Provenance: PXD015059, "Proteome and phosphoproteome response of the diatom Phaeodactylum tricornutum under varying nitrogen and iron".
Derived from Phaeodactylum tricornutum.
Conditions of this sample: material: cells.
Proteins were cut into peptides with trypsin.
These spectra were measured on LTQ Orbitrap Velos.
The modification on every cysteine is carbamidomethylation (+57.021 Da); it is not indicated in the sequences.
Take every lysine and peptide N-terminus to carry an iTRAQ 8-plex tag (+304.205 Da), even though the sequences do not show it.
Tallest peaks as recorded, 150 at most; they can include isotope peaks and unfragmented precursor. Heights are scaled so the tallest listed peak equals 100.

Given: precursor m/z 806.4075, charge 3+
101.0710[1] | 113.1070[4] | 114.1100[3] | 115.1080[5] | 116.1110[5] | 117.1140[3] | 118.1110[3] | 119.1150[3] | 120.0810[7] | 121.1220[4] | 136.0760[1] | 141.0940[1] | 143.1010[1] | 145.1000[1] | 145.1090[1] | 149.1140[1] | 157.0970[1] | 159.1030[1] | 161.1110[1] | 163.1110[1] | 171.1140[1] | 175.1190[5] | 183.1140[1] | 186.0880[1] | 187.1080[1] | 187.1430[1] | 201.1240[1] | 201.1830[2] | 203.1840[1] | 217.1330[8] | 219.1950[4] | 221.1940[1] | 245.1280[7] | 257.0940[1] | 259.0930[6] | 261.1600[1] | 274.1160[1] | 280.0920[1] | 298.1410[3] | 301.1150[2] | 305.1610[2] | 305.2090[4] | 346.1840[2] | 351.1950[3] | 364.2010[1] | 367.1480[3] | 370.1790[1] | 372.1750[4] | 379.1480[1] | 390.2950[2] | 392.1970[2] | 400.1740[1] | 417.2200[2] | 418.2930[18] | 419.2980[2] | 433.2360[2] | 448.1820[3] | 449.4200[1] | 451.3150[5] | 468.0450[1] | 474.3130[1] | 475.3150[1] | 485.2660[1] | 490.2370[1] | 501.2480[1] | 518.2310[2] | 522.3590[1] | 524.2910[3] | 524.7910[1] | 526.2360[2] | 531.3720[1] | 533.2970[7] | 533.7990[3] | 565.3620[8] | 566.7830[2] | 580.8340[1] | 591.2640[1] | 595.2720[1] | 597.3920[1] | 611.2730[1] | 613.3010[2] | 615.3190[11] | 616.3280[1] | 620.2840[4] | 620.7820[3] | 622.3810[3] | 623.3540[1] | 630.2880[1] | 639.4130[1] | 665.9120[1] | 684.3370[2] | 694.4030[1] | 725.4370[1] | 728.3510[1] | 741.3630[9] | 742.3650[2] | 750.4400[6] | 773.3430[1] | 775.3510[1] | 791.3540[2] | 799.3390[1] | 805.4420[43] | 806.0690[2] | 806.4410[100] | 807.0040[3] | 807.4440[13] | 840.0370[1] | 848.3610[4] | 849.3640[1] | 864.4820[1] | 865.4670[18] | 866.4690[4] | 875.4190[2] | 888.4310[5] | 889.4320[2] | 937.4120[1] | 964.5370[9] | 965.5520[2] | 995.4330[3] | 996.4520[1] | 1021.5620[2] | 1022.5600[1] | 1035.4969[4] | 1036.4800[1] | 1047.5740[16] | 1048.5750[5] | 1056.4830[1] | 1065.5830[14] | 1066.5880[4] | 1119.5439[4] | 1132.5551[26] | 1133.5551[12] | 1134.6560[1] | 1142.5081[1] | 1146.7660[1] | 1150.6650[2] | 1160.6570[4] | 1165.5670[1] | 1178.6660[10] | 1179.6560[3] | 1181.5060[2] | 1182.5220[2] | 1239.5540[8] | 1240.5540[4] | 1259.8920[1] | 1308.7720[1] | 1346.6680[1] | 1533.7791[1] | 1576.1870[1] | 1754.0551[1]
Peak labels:
y1 175.1190
y3 346.1840
y4 417.2200
y7 791.3540
y8 848.3610
y9 995.4330
y10 1142.5081
y11 1239.5540
y11 2+ 620.2840
b1 418.2930
b2 565.3620
b3 622.3810
b4 750.4400
b5 865.4670
b6 964.5370
b7 1065.5830
b8 1178.6660
y5-NH3 501.2480
y6-H2O 613.3010
y7-H2O 773.3430
y11-H2O 2+ 611.2730
b7-H2O 1047.5740
b8-H2O 1160.6570
a1 390.2950
internal VT-H2O 183.1140
internal GQ 186.0880
internal VT 201.1240
internal PF-CO 217.1330
internal PF 245.1280
internal GQD 301.1150
internal PFF 392.1970
internal FGQD 448.1820
Imm-Q 101.0710
intact tag 305.2090
reporter 113.1070
reporter 114.1100
reporter 115.1080
reporter 116.1110
reporter 117.1140
reporter 118.1110
reporter 119.1150
reporter 121.1220
b1 M+1 419.2980
y11 2+ M+1 620.7820
y8 M+1 849.3640
b5 M+1 866.4690
b7-H2O M+1 1048.5750
b7 M+1 1066.5880
y11 M+1 1240.5540
Top hit: IFGQDVTLPFFGCP[Oxidation]TAGNR - 30%; or another sequence or form - 70%